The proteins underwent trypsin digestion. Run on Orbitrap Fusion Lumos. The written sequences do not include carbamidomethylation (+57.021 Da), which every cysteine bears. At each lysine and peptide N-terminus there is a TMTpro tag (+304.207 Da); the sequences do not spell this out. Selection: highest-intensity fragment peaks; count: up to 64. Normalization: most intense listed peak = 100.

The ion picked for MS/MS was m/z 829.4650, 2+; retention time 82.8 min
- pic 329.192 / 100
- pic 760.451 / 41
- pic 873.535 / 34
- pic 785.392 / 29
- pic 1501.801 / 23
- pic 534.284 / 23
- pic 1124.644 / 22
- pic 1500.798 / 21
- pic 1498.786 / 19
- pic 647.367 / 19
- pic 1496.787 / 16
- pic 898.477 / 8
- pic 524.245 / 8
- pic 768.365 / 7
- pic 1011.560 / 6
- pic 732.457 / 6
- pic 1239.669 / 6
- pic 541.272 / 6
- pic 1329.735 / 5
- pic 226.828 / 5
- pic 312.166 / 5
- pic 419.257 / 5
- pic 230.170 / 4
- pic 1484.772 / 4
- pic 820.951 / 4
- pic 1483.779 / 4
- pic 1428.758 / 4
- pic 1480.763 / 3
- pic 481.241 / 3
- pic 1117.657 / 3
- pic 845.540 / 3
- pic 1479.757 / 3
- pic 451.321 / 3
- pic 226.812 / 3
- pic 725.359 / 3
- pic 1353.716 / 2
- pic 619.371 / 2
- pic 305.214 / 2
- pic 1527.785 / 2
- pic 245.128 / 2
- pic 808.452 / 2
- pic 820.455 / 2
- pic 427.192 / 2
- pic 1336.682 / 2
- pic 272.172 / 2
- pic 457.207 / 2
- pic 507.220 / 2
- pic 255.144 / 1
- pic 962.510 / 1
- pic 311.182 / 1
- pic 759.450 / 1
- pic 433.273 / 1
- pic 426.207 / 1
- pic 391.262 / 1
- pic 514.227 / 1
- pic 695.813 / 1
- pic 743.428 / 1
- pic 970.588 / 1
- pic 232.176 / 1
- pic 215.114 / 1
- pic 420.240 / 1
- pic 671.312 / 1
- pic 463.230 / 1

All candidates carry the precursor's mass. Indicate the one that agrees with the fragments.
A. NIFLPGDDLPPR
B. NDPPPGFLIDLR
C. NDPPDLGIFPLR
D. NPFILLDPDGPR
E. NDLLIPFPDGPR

Option E.

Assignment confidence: 99%
Peak identities: {"internal PF": 245.128, "y2-NH3": 255.144, "y2": 272.172, "whole tag": 305.214, "y3-H2O": 311.182, "y3-NH3": 312.166, "y3": 329.192, "a1": 391.262, "b1": 419.257, "y4-H2O": 426.207, "y4-NH3": 427.192, "internal PFPD": 457.207, "internal PFPDG": 514.227, "y5-NH3": 524.245, "b2": 534.284, "y5": 541.272, "a3": 619.371, "b3": 647.367, "y6-NH3": 671.312, "a4": 732.457, "b4-NH3": 743.428, "b4": 760.451, "y7-NH3": 768.365, "y7": 785.392, "parent-H2O++": 820.455, "parent-NH3++": 820.951, "a5": 845.540, "b5": 873.535, "y8": 898.477, "b6": 970.588, "y9": 1011.560, "b7": 1117.657, "y10": 1124.644, "y11": 1239.669, "b9": 1329.735}